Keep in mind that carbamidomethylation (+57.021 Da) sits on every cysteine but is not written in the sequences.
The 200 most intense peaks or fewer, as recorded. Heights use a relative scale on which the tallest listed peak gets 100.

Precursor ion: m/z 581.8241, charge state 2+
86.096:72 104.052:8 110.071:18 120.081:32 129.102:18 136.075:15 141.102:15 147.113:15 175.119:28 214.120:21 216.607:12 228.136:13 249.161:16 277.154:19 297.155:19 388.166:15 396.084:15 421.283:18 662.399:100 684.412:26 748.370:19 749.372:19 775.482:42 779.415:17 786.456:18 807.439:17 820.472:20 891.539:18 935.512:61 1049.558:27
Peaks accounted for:
* 175.12 = y1 +R
* 662.40 = y6
* 775.48 = y7 +L
* 935.51 = y8 +C
* 1049.56 = y9 +N
* 228.14 = b2 +IN
* 388.17 = b3 +C
* 86.10 = immonium L/I
* 120.08 = immonium F
Sequences that fit:
#1 INCLGVAFIR (99%)
Molecular formula: C52H87N15O13S | Calculated mass: 1161.6328 Da | Error: +0.7 ppm | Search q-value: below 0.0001 | Protein match: Uncharacterized protein (TGME49_311890, A0A125YWZ8) | Protein positions: 275-284 | Taxon: Toxoplasma gondii | Precursor neutral mass: 1161.634 Da

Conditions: Sample origin: Toxoplasma gondii ME49. Conditions of this sample: strain: ME49; extract: in-gel tryptic digest. Digestion enzyme: trypsin. Which instrument? Orbitrap Eclipse.